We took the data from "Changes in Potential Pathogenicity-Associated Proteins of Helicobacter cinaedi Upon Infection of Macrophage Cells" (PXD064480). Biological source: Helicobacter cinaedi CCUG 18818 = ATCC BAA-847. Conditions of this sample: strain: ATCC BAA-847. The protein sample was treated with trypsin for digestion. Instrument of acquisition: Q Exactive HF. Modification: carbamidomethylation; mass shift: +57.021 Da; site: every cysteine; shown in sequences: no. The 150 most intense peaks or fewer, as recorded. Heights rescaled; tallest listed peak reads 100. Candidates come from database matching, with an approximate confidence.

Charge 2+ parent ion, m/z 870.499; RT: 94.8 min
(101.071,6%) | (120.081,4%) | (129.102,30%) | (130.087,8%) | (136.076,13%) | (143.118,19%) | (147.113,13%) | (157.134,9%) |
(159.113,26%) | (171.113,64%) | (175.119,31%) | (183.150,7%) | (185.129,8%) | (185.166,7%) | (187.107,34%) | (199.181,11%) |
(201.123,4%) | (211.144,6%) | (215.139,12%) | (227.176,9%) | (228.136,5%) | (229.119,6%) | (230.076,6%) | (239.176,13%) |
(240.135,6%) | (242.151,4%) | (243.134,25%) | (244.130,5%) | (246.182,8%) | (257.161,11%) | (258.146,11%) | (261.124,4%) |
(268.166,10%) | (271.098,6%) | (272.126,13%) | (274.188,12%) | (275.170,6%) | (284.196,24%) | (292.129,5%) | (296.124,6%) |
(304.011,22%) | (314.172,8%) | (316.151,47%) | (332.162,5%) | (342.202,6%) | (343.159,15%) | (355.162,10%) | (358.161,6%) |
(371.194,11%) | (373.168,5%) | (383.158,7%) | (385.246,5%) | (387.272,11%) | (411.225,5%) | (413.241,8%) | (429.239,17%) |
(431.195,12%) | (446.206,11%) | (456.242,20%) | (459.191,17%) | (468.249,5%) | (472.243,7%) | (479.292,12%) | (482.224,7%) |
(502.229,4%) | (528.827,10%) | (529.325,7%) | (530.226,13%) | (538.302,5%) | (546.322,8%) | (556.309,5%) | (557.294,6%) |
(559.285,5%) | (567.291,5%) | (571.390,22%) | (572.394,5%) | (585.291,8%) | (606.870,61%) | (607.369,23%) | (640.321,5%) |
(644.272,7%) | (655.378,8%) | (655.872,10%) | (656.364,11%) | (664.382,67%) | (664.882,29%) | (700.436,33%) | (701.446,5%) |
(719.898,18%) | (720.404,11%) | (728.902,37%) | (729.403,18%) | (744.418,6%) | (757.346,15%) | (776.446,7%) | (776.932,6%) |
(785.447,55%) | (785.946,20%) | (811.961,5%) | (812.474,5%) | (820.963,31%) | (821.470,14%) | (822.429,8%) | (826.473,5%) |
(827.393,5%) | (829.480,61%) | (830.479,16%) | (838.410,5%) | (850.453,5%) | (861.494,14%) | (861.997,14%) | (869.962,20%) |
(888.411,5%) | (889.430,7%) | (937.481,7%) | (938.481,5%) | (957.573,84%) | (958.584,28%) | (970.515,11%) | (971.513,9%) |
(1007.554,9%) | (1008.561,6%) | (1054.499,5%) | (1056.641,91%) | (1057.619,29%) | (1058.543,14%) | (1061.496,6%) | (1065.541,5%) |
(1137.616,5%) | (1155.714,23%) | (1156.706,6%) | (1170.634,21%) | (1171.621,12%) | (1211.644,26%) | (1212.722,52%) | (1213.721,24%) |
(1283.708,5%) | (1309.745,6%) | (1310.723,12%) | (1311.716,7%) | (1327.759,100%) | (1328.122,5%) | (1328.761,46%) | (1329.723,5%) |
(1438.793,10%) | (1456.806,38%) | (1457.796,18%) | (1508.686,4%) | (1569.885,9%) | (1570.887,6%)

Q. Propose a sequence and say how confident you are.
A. VALEN[Deamidated]GVVKEEALLVR
Confidence: very high, 99%

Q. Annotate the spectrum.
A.
y1: 175.119
y2: 274.188
y3: 387.272
y5: 571.390
y6: 700.436
y7: 829.480
y8: 957.573
y8++: 479.292
y9: 1056.641
y9++: 528.827
y10: 1155.714
y11: 1212.722
y11++: 606.870
y12: 1327.759
y12++: 664.382
y13: 1456.806
y13++: 728.902
y14: 1569.885
y14++: 785.447
y15++: 820.963
b2: 171.113
b3: 284.196
b4: 413.241
b6: 585.291
y2-NH3: 257.161
y12-H2O: 1309.745
y12-NH3: 1310.723
y12-H2O++: 655.378
y12-NH3++: 655.872
y13-H2O: 1438.793
y13-H2O++: 719.898
y14-H2O++: 776.446
y14-NH3++: 776.932
y15-H2O++: 811.961
a2: 143.118
a4: 385.246
a6: 557.294
p-H2O++: 861.494
int AL-CO: 157.134
int AL: 185.129
int LL-CO: 199.181
int LE-CO: 215.139
int LL: 227.176
int KE-H2O: 240.135
int LE: 243.134
int KE: 258.146
int N[Deamidated]GV: 272.126
int ALE: 314.172
int LEN[Deamidated]: 358.161
int N[Deamidated]GVV: 371.194
y9++ 13C: 529.325
y5 13C: 572.394
y11++ 13C: 607.369
y12++ 13C: 664.882
y13-H2O++ 13C: 720.404
y13++ 13C: 729.403
y14++ 13C: 785.946
y15++ 13C: 821.470
y7 13C: 830.479
p-H2O++ 13C: 861.997
y8 13C: 958.584
y11 13C: 1213.721
y12-NH3 13C: 1311.716
y12 13C: 1328.761
y14 13C: 1570.887

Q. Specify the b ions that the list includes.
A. b2, b3, b4 and b6.

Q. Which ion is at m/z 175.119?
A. Peak at m/z 175.119, assigned y1: the last residue (R), charge 1+.

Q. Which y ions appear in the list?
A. y1, y2, y3, y5, y6, y7, y8, y9, y10, y11, y12, y13, y14 and y15.